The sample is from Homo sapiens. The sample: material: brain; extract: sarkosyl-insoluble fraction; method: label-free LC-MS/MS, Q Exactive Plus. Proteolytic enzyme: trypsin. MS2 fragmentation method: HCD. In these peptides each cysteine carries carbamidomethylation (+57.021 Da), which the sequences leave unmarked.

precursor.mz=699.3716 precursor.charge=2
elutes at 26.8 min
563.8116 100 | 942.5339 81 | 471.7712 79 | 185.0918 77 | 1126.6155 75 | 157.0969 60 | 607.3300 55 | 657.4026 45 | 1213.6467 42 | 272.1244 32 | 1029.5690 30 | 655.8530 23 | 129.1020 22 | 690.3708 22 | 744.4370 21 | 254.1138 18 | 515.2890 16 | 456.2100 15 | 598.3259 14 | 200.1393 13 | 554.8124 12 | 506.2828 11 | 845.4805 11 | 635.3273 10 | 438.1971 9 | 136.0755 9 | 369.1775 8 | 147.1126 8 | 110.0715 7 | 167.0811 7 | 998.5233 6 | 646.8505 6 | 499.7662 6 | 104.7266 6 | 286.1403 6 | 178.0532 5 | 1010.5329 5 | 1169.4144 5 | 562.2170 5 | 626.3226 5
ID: SPSPSPTSPGSLRK
P(correct): 0.99
Lower-ranked matches: nothing close
PTMs: none
Formula: C59H100N18O21
Mass error: -1.7 ppm
Intensity explained: 92%
Cleavages seen: 9 of 13
Protein match: Serine/threonine-protein kinase DCLK1 (DCLK1, O15075)
Protein's organism: Homo sapiens
Order not shown by the fragments: P9-R13
Assigned peaks: [(129.1020, "y1-H2O"), (147.1126, "y1"), (157.0969, "a2"), (167.0811, "b2-H2O"), (185.0918, "b2"), (254.1138, "b3-H2O"), (272.1244, "b3"), (286.1403, "internal SPT"), (369.1775, "b4"), (438.1971, "b5-H2O"), (456.2100, "b5"), (471.7712, "y9++"), (506.2828, "y10-H2O++"), (515.2890, "y10++"), (554.8124, "y11-H2O++"), (563.8116, "y11++"), (598.3259, "y12-H2O++"), (607.3300, "y12++"), (626.3226, "b13++"), (646.8505, "y13-H2O++"), (655.8530, "y13++"), (657.4026, "y6"), (690.3708, "prec-H2O++"), (744.4370, "y7"), (845.4805, "y8"), (942.5339, "y9"), (1029.5690, "y10"), (1126.6155, "y11"), (1213.6467, "y12")]